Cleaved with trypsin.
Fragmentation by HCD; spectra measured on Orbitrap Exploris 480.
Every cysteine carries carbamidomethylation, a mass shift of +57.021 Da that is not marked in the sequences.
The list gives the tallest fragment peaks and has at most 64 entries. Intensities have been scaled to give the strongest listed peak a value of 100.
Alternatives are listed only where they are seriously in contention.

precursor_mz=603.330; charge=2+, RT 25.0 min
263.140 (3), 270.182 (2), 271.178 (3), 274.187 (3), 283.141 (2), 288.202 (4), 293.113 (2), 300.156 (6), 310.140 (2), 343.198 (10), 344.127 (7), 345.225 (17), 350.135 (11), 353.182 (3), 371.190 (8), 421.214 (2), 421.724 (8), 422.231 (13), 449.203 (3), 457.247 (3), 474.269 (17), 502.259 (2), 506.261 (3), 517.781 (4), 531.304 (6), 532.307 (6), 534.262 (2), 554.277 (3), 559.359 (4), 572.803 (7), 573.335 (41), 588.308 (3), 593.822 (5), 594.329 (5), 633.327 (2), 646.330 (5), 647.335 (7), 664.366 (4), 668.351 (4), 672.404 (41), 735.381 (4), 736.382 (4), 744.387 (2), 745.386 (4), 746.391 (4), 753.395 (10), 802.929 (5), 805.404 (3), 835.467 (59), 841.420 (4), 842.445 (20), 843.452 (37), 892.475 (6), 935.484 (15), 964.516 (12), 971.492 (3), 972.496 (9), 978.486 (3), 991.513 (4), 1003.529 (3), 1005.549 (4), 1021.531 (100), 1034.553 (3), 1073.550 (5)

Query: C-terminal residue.
Arginine (R).

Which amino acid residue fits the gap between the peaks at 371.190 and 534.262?
The difference is 163.072, which corresponds to tyrosine (Y), residue mass 163.063.

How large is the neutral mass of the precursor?
1204.645 Da, where the mass equals 2 times (m/z − 1.00728).

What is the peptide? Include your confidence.
ALGEYVVEGIR (prob. 0.99)

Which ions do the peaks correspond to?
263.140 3 internal-YV
270.182 2 none
271.178 3 y2-NH3+
274.187 3 none
283.141 2 none
288.202 4 y2+
293.113 2 internal-EY
300.156 6 internal-LGE
310.140 2 none
343.198 10 a4+
344.127 7 none
345.225 17 y3+
350.135 11 internal-GEY
353.182 3 b4-H2O+
371.190 8 b4+
421.214 2 none
421.724 8 none
422.231 13 none
449.203 3 internal-GEYV
457.247 3 y4-NH3+
474.269 17 y4+
502.259 2 y9-H2O++
506.261 3 a5+
517.781 4 none
531.304 6 none
532.307 6 none
534.262 2 b5+
554.277 3 none
559.359 4 none
572.803 7 none
573.335 41 y5+
588.308 3 none
593.822 5 none
594.329 5 precursor-H2O++
633.327 2 b6+
646.330 5 none
647.335 7 none
664.366 4 none
668.351 4 none
672.404 41 y6+
735.381 4 none
736.382 4 none
744.387 2 none
745.386 4 none
746.391 4 none
753.395 10 none
802.929 5 none
805.404 3 none
835.467 59 y7+
841.420 4 none
842.445 20 none
843.452 37 none
892.475 6 none
935.484 15 none
964.516 12 y8+
971.492 3 none
972.496 9 none
978.486 3 none
991.513 4 none
1003.529 3 y9-H2O+
1005.549 4 none
1021.531 100 y9+
1034.553 3 none
1073.550 5 none

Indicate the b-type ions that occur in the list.
b4, b5 and b6.